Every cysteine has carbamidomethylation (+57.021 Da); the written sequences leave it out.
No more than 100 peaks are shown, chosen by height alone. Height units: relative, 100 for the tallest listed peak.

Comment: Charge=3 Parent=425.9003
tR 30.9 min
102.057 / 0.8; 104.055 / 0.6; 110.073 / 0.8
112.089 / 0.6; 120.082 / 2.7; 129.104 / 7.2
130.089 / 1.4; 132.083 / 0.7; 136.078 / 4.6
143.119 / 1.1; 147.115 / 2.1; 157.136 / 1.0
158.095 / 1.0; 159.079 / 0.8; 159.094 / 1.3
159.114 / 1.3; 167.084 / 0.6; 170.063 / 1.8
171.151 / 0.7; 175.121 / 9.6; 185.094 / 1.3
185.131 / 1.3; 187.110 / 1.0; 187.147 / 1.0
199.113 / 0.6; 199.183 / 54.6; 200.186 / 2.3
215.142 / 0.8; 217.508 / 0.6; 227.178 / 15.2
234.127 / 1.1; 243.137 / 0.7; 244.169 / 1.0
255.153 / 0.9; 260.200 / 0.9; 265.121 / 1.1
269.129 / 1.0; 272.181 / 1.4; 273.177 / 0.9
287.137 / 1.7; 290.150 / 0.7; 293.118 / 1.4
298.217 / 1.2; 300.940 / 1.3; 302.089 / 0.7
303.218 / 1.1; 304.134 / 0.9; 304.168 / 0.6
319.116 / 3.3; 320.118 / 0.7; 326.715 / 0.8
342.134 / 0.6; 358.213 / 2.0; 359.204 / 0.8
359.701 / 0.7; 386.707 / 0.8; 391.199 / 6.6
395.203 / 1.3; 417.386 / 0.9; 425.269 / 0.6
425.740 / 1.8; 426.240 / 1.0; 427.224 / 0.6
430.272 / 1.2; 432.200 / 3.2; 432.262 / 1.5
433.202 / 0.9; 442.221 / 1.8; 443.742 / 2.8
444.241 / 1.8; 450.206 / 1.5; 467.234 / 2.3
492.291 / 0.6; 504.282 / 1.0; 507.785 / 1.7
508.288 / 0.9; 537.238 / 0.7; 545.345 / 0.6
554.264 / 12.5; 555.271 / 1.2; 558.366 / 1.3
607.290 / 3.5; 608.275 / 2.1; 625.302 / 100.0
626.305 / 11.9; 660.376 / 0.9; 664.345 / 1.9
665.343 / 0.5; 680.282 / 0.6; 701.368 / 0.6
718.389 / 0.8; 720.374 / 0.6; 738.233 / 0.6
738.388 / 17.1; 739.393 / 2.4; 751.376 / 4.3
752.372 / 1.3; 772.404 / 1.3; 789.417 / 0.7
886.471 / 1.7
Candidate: NFKPEDIEKR
ID confidence: 90%
Modifications: none
Calculated mass: 1274.6619 Da
Protein match: FAD-dependent oxidoreductase (RAK27_10280, A0AAW9K4C9)
Position in protein: 60-69
Protein's organism: Carnobacterium maltaromaticum
Measured neutral mass: 1274.679 Da
Peaks accounted for: 175.12 y1, 303.22 y2, 432.26 y3, 545.35 y4, 273.18 y4++, 660.38 y5, 789.42 y6, 886.47 y7, 443.74 y7++, 507.79 y8++, 158.10 y1-NH3, 772.40 y6-NH3, 386.71 y6-NH3++, 234.13 a2, 102.06 Imm-E, 112.09 Imm-R-NH3, 120.08 Imm-F, 444.24 y7++ iso1, 508.29 y8++ iso1
Likely interfering peptide: IIASYER (2+, m/z 426.24): 227.18 b2, 298.22 b3, 304.17 y2, 467.23 y3, 554.26 y4, 625.30 y5, 738.39 y6

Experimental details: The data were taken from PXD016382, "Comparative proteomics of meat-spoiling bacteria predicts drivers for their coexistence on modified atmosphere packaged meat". The proteins underwent trypsin digestion. Recorded with HCD fragmentation (instrument: Q Exactive HF-X).